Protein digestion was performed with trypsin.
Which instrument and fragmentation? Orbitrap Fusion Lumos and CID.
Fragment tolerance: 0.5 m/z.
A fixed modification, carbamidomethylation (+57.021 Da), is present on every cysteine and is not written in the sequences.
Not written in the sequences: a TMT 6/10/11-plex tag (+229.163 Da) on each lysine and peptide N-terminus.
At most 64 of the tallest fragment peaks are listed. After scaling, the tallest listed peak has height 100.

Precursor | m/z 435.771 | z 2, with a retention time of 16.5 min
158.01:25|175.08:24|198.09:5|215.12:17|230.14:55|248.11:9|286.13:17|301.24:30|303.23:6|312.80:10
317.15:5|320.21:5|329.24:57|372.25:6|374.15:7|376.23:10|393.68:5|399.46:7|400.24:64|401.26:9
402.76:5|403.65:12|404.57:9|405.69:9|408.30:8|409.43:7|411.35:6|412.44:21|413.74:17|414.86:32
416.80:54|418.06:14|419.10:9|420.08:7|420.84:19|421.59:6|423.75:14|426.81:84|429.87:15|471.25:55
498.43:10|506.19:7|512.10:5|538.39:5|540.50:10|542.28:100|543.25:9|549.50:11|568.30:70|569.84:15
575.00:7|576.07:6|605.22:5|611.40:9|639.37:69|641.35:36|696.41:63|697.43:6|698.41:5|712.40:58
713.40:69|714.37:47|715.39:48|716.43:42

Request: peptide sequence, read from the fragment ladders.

At charge 2+, a precursor m/z of 435.771 gives a neutral mass of 869.527 Da.

From the C-terminus, the y series, with water plus one proton (19.018) as its origin:
y1 175.08: +156.06 = R
y(n) 303.23: +128.15 = perhaps Q, or A + G (order unknown)
y(n) 374.15: +70.92 = A
y(n) 471.25: +97.10 = P
y(n) 542.28: +71.03 = A
From: last y ion; to: whole peptide (MH+); difference: 328.25 = V with the terminal +229.16

Starting from a proton (1.007), the b series reads from the N-terminus:
b1 329.24: +328.23 = V with the terminal +229.16
b2 400.24: +71.00 = A
b4 568.30: +168.06 = perhaps A + P (order unknown)
b5 639.37: +71.07 = A
b6 696.41: +57.04 = G
Last b ion to whole peptide (MH+, less water): 156.11 = R

The spectrum matches VAPAAGR, whose calculated mass is 869.529 Da.

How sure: 0.99
Fragment assignments: y1 175.08, y2-NH3 215.12, y3-NH3 286.13, a1 301.24, y3 303.23, b1 329.24, a2 372.25, y4 374.15, b2 400.24, b2 13C 401.26, p-H2O++ 426.81, y5 471.25, y6 542.28, y6 13C 543.25, b4 568.30, a5 611.40, b5 639.37, b6 696.41, b6 13C 697.43